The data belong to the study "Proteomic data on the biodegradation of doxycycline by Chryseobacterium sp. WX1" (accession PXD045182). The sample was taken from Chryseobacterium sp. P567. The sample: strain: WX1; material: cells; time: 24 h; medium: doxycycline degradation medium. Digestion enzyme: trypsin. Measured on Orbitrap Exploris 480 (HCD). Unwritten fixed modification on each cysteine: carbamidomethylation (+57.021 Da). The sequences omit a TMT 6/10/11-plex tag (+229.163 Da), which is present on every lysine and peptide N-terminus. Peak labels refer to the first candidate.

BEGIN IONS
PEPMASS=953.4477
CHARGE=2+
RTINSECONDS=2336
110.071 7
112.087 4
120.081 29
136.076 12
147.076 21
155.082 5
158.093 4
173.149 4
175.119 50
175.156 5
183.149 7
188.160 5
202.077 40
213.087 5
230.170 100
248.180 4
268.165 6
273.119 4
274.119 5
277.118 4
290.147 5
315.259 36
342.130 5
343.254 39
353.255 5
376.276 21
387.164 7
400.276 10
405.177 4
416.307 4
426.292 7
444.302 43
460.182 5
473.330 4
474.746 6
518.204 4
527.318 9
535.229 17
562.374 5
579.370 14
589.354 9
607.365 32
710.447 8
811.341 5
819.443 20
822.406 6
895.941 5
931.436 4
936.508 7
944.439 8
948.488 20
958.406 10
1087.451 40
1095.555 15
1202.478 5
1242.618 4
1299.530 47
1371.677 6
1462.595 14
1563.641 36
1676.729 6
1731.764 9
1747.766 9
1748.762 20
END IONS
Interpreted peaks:
y1 +R: 175.119
y2 +D: 290.147
y4 +MN: 535.229
y6 +FE: 811.341
y7 +F: 958.406
y8 +E: 1087.451
y9 +D: 1202.478
y10 +P: 1299.530
y11 +Y: 1462.595
y12 +T: 1563.641
b1 +I: 343.254
b2 +T: 444.302
b3 +Y: 607.365
b5 +PD: 819.443
b6 +E: 948.488
b7 +F: 1095.555
b8 +F: 1242.618
b9 +E: 1371.677
b12 +MND: 1731.764
y1-NH3: 158.093
y2-NH3: 273.119
y3-NH3: 387.164
y4-NH3: 518.204
b2-H2O: 426.292
b3-H2O: 589.354
a1: 315.259
a2: 416.307
a3: 579.370
precursor-H2O(2+): 944.439
internal PD: 213.087
internal EF: 277.118
internal PDE: 342.130
immonium R-NH3: 112.087
immonium F: 120.081
immonium Y: 136.076
whole tag: 230.170
Sequence: ITYPDEFFEMNDR (high)
Molecular formula: C83[13C]4H125N18[15N]O27S | Mass error: -0.5 ppm | Backbone bonds with an ion: 11 of 12 | Cleavage: one end was not made by the enzyme